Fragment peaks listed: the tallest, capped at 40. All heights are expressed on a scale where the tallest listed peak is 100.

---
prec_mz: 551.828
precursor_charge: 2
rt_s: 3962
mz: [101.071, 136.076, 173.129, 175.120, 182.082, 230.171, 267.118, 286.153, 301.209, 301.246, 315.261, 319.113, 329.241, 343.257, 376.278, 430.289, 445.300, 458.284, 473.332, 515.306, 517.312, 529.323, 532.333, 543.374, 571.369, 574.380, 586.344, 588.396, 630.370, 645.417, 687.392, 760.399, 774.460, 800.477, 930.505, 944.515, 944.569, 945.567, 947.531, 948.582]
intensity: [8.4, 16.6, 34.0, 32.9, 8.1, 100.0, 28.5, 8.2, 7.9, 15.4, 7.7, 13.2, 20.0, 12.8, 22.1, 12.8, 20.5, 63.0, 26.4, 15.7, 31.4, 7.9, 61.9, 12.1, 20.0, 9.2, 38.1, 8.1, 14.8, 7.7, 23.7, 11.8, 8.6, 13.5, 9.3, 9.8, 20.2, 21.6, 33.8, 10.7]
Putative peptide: [TMT6plex]-LQDTLQR [0.80] / [TMT6plex]-IQDTLQR [0.15]
Observed mass: 1101.641 Da
Fragment matches under the best match:
* 230.171 = cleaved tag
* 586.344 = b3
* 175.120 = y1
* 517.312 = y4
* 687.392 = b4
* 800.477 = b5
* 343.257 = b1
* 760.399 = y6
* 101.071 = immonium Q
* 286.153 = y2-NH3
* 315.261 = a1

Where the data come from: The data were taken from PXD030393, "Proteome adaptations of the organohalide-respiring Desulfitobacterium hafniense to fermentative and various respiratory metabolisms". Sampled organism(s): Desulfitobacterium hafniense DCB-2. Digestion enzyme: trypsin. MS/MS on Orbitrap Fusion Lumos, fragmentation by HCD.